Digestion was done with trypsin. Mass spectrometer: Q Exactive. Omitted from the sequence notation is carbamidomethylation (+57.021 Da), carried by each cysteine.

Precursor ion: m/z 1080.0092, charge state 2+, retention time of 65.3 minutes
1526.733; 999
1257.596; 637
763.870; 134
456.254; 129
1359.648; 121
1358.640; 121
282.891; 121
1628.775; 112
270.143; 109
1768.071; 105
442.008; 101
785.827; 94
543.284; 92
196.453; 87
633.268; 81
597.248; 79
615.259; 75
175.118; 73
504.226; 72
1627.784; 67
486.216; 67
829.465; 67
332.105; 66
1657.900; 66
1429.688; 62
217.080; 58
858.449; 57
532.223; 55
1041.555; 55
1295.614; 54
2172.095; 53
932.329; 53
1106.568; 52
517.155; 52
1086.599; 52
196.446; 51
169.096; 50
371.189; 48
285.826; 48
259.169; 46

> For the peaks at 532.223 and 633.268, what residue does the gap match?
It works out to 101.045, which fits threonine (T) (residue mass 101.048).

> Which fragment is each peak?
y1 +R at 175.118, y4 +PSP at 456.254, y5 +S at 543.284, y12 at 1257.596, y13 +T at 1358.640, y14 +A at 1429.688, y15 +P at 1526.733, y15++ at 763.870, y16 +T at 1627.784, b2 +TD at 217.080, b3 +D at 332.105, b5 +SL at 532.223, b6 +T at 633.268, b6-H2O at 615.259, a5 at 504.226, internal PA at 169.096, internal TPA at 270.143, internal TPAT at 371.189, y13 isotope at 1359.648, y16 isotope at 1628.775

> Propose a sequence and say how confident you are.
1. TDDSLTPATPSSESNLSPSPR (confidence 0.99)

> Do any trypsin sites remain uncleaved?
No, none.

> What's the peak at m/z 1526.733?
At m/z 1526.733: y15, corresponding to the last 15 residues (PATPSSESNLSPSPR), charge 1+.